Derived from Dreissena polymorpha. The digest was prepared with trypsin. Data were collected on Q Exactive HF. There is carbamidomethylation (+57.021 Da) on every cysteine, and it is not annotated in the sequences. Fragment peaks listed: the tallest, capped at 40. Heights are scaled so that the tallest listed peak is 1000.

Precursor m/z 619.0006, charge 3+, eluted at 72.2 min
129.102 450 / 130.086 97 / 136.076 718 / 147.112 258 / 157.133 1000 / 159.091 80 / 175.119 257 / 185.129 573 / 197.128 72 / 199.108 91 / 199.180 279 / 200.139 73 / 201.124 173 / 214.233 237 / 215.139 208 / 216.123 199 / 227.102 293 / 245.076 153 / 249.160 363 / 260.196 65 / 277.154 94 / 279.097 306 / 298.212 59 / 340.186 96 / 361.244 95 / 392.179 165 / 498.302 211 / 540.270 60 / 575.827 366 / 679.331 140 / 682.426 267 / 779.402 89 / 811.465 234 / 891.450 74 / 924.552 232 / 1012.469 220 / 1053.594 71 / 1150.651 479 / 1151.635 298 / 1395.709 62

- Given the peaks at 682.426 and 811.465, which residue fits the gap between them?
  Gap of 129.039 observed, consistent with residue mass 129.043 for glutamate (E).

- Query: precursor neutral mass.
  Subtract 1.00728 from the m/z and multiply the result by 3: 1853.980 Da.

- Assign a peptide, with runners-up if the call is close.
  1. ALLYDEPELEALHTLK | 0.99

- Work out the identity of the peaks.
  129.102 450 y(1)-H2O / 130.086 97 y(1)-NH3 / 136.076 718 immonium Y / 147.112 258 y(1) / 157.133 1000 a(2) / 159.091 80 n/a / 175.119 257 n/a / 185.129 573 b(2) / 197.128 72 internal TL-H2O / 199.108 91 internal EP-CO / 199.180 279 n/a / 200.139 73 n/a / 201.124 173 n/a / 214.233 237 n/a / 215.139 208 internal TL / 216.123 199 n/a / 227.102 293 internal EP / 245.076 153 internal DE / 249.160 363 internal LY-CO / 260.196 65 y(2) / 277.154 94 internal LY / 279.097 306 internal YD / 298.212 59 b(3) / 340.186 96 internal PEL / 361.244 95 y(3) / 392.179 165 internal LYD / 498.302 211 y(4) / 540.270 60 internal PELEA / 575.827 366 y(10)^2+ / 679.331 140 n/a / 682.426 267 y(6) / 779.402 89 y(13)^2+ / 811.465 234 y(7) / 891.450 74 n/a / 924.552 232 y(8) / 1012.469 220 n/a / 1053.594 71 y(9) / 1150.651 479 y(10) / 1151.635 298 n/a / 1395.709 62 n/a

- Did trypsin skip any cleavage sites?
  The peptide contains none.

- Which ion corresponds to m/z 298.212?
  The m/z 298.212 peak is b(3), meaning the first 3 residues (ALL), charge 1+.

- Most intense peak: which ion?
  mz=157.133; ion=a(2); description=the first 2 residues (AL), charge 1+, minus CO